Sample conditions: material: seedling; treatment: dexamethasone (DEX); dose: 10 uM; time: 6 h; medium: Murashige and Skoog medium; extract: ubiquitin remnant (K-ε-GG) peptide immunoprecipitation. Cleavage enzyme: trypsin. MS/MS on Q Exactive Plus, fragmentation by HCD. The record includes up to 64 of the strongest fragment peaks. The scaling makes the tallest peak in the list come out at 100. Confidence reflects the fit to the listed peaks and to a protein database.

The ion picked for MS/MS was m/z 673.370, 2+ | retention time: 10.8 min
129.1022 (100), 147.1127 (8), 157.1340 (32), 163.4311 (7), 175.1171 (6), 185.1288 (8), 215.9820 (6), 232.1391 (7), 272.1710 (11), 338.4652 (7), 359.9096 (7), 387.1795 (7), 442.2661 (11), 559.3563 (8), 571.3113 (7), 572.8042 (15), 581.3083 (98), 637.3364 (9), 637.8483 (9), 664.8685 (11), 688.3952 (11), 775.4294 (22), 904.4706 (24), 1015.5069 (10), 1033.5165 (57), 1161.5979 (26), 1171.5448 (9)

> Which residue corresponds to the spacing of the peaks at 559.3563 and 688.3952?
The gap comes to 129.0389. The residue that fits is glutamate (E), residue mass 129.0426.

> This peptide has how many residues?
Number of residues: 11.

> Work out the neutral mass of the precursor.
Taking the proton mass 1.00728 off the m/z and then multiplying by 2 gives 1344.725 Da.

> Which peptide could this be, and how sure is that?
* AIKEESEGK[GG]LK - 99%

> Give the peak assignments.
147.1127: y1, 559.3563: y4, 688.3952: y5, 775.4294: y6, 904.4706: y7, 1033.5165: y8, 1161.5979: y9, 581.3083: y9²⁺, 637.8483: y10²⁺, 185.1288: b2, 442.2661: b4, 571.3113: b5, 129.1022: y1-H2O, 1015.5069: y8-H2O, 157.1340: a2

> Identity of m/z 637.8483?
m/z: 637.8483 | Ion: y10²⁺ | Description: the last 10 residues (IKEESEGKLK), charge 2+

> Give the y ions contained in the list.
y1, y4, y5, y6, y7, y8, y9 and y10.

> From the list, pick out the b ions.
b2, b4 and b5.

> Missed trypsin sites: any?
The enzyme failed to cut after K3, giving a count of 1.